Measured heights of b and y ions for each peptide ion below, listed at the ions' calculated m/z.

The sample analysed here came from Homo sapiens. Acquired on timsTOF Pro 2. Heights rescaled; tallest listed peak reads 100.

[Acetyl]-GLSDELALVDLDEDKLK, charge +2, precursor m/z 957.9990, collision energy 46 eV
300.155 <30> = b3
388.292 <61> = y3
415.182 <55> = b4
503.319 <92> = y4
544.225 <100> = b5
632.361 <57> = y5
657.309 <45> = b6
1258.689 <10> = y11
1371.773 <9> = y12
1500.816 <35> = y13
1615.843 <16> = y14

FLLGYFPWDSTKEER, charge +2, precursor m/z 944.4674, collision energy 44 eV
261.160 <100> = b2
304.162 <39> = y2
374.244 <78> = b3
431.265 <66> = b4
433.204 <53> = y3
561.299 <29> = y4
594.329 <99> = b5
741.397 <49> = b6
749.379 <14> = y6
1050.485 <32> = y8
1147.538 <92> = y9
1294.606 <29> = y10
1457.670 <16> = y11
1514.691 <61> = y12
1627.775 <13> = y13

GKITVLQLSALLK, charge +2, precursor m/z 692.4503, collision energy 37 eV
444.318 <100> = y4
499.324 <18> = b5
531.350 <76> = y5
644.434 <80> = y6
772.493 <93> = y7
885.577 <16> = y8
984.645 <41> = y9
1085.693 <84> = y10
1198.777 <15> = y11